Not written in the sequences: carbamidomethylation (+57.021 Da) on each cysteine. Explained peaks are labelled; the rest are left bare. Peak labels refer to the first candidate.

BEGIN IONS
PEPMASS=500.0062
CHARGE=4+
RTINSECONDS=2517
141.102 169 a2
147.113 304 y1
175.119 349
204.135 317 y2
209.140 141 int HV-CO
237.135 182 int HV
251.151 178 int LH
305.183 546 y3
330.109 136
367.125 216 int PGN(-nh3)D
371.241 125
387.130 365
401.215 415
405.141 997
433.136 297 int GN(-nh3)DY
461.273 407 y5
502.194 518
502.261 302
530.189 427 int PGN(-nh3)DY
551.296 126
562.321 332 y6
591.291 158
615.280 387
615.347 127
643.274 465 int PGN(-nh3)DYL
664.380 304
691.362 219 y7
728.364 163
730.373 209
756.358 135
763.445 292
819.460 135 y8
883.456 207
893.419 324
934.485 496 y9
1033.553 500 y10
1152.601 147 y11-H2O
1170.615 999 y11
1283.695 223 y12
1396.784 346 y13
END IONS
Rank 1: APGN(-nh3)DYLLHVDKETGVTGK
How sure: 65%

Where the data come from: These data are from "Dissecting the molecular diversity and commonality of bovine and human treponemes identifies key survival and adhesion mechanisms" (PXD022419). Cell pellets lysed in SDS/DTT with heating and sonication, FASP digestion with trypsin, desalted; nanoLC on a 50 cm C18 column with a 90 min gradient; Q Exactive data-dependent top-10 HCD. Digested with trypsin. For these measurements the instrument was Q Exactive.